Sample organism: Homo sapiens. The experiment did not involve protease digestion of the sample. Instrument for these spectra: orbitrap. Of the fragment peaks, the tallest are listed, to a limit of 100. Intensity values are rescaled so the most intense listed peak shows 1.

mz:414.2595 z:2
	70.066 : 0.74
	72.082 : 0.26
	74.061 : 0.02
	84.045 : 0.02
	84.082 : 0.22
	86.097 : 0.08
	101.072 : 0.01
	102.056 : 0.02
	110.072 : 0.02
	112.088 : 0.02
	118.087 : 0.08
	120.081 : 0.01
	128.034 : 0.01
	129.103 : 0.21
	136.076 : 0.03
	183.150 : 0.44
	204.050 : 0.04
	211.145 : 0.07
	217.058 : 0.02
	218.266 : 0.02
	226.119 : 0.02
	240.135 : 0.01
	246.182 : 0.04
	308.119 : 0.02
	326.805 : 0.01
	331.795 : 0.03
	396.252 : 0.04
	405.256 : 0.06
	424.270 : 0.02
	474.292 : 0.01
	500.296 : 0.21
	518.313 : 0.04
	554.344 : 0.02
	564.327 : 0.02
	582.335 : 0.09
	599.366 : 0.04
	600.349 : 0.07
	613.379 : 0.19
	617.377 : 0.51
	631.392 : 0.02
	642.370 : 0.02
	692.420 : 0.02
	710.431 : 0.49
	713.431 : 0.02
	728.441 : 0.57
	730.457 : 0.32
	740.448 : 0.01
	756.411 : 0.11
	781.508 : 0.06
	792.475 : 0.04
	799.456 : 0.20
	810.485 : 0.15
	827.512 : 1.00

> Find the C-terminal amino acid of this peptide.
Valine, V.

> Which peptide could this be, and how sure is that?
{"PIGRGTKV": "confident"}

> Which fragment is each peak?
70.066 = Imm-P; 72.082 = Imm-V; 74.061 = Imm-T; 84.082 = Imm-K-NH3; 86.097 = Imm-L/I; 112.088 = Imm-R-NH3; 118.087 = y(1); 183.150 = a(2); 211.145 = b(2); 246.182 = y(2); 405.256 = p-H2O++; 424.270 = b(4); 554.344 = a(6); 564.327 = b(6)-H2O; 582.335 = b(6); 599.366 = y(6)-H2O; 600.349 = y(6)-NH3; 617.377 = y(6); 692.420 = b(7)-H2O; 710.431 = b(7); 713.431 = y(7)-NH3; 730.457 = y(7); 827.512 = p

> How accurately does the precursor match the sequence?
The calculated m/z equals 414.2585; accordingly, the error equals +2.4 ppm.

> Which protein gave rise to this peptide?
Heat shock protein HSP 90-beta (HSP90AB1, P08238), residues 174 to 181 (not unique: other genes encoding it, 1).

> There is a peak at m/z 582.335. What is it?
m/z 582.335 is due to b(6), that is, the first 6 residues (PIGRGT), charge 1+.